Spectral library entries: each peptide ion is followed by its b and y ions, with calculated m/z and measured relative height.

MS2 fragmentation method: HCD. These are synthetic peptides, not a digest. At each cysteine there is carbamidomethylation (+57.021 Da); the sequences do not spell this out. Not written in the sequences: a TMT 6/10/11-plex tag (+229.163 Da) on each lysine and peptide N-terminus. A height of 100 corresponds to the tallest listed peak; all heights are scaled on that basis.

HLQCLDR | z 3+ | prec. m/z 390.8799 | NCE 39
175.119|55 <y1>
184.118|13 <b1++>
290.146|14 <y2>
304.690|3 <b3++>
367.229|100 <b1>
403.230|15 <y3>
480.313|17 <b2>
563.261|23 <y4>
608.372|4 <b3>
691.319|10 <y5>

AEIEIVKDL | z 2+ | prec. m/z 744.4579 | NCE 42
301.207|40 <b1>
430.250|89 <b2>
473.295|6 <y6++>
543.334|30 <b3>
604.387|27 <y3>
621.397|6 <b7++>
672.377|100 <b4>
678.911|14 <b8++>
703.455|21 <y4>
785.461|43 <b5>
816.539|10 <y5>
884.529|20 <b6>
945.582|9 <y6>
1058.666|5 <y7>
1187.708|4 <y8>

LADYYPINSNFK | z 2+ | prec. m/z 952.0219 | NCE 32
343.254|10 <b1>
376.276|8 <y1>
414.291|7 <b2>
523.344|6 <y2>
529.318|36 <b3>
637.387|4 <y3>
692.382|18 <b4>
724.419|6 <y4>
838.462|8 <y5>
855.445|24 <b5>
951.546|18 <y6>
952.498|100 <b6>
1048.599|32 <y7>
1065.582|3 <b7>
1179.625|2 <b8>
1211.662|7 <y8>
1374.725|10 <y9>
1380.700|1 <b10>
1489.752|3 <y10>
1527.768|1 <b11>
1560.790|4 <y11>

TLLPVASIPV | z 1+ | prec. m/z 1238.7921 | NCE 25
215.139|1 <y2>
331.218|2 <b1>
444.302|7 <b2>
557.386|53 <b3>
654.439|2 <b4>
682.413|6 <y7>
753.507|15 <b5>
795.497|1 <y8>
824.544|20 <b6>
911.576|38 <b7>
1024.660|100 <b8>

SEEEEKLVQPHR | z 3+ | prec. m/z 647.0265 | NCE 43
175.119|100 <y1>
312.178|5 <y2>
317.202|15 <b1>
409.231|35 <y3>
446.245|16 <b2>
537.289|9 <y4>
553.853|6 <y7++>
575.287|16 <b3>
595.819|47 <b6++>
618.375|5 <y8++>
636.358|11 <y5>
652.361|40 <b7++>
682.896|3 <y9++>
701.895|23 <b8++>
704.330|14 <b4>
747.417|3 <y10++>
749.442|8 <y6>
765.924|18 <b9++>
811.939|2 <y11++>
833.373|13 <b5>
882.980|5 <b11++>
1190.630|2 <b6>
1402.783|1 <b8>

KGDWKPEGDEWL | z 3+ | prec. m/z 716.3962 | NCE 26
132.102|4 <y1>
294.218|5 <b1++>
318.181|9 <y2>
322.728|1 <b2++>
380.242|100 <b3++>
473.282|4 <b4++>
587.428|2 <b1>
651.911|53 <b5++>
759.477|5 <b3>
764.958|6 <b7++>
845.368|15 <y7>
850.982|12 <b9++>
915.504|26 <b10++>
1008.543|4 <b11++>
1388.705|10 <y9>

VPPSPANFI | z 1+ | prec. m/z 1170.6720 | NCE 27
329.239|10 <b1>
426.291|2 <b2>
561.303|4 <y5>
610.376|8 <b4>
648.335|1 <y6>
745.388|2 <y7>
842.441|100 <y8>
892.509|2 <b7>
1039.577|3 <b8>